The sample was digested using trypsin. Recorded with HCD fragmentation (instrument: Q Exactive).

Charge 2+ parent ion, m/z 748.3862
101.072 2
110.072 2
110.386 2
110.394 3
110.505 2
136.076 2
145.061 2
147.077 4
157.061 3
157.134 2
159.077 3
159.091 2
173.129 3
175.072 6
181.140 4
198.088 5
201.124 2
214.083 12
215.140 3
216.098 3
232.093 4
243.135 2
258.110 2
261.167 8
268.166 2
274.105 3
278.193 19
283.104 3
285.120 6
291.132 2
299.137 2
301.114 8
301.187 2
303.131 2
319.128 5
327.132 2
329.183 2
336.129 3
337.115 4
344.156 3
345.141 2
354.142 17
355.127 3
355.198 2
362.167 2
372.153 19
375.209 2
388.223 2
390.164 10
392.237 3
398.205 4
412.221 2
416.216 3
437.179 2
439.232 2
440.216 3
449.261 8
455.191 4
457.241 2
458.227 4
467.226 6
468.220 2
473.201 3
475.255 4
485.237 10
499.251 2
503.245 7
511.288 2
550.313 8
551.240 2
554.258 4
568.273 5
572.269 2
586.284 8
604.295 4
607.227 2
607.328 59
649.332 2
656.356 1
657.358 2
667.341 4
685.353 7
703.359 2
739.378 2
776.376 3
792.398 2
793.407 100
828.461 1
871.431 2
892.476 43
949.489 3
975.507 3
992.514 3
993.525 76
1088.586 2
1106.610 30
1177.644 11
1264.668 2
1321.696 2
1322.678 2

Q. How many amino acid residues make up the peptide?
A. 15 residues long.

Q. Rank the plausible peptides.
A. {"SSGSALTVWGTGNPR[Label:13C(6)]": 0.99}

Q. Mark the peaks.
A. internal-SG (145.06), a2 (147.08), b2-H2O (157.06), internal-SA (159.08), Imm-W (159.09), internal-TV-CO (173.13), b2 (175.07), y1 (181.14), internal-GSA-H2O (198.09), internal-TV (201.12), b3-H2O (214.08), internal-LT (215.14), internal-GSA (216.10), b3 (232.09), y2-NH3 (261.17), y2 (278.19), a4 (291.13), b4-H2O (301.11), internal-SGSA (303.13), b4 (319.13), internal-GSAL (329.18), a5 (362.17), b5-H2O (372.15), y3-NH3 (375.21), b5 (390.16), y3 (392.24), y4 (449.26), a6 (475.26), b6-H2O (485.24), b6 (503.25), b7-H2O (586.28), b7 (604.30), y6 (607.33), b8-H2O (685.35), b8 (703.36), parent-H2O++ (739.38), y7-NH3 (776.38), y7 (793.41), b9-H2O (871.43), y8 (892.48), y9-H2O (975.51), y9 (993.53), y10 (1106.61), y11 (1177.64), y12 (1264.67), y13 (1321.70)

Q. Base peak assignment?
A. The peak at m/z 793.407 is y7: the last 7 residues (WGTGNPR), charge 1+.

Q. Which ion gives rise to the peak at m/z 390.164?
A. The ion at m/z 390.164 is b5, corresponding to the first 5 residues (SSGSA), charge 1+.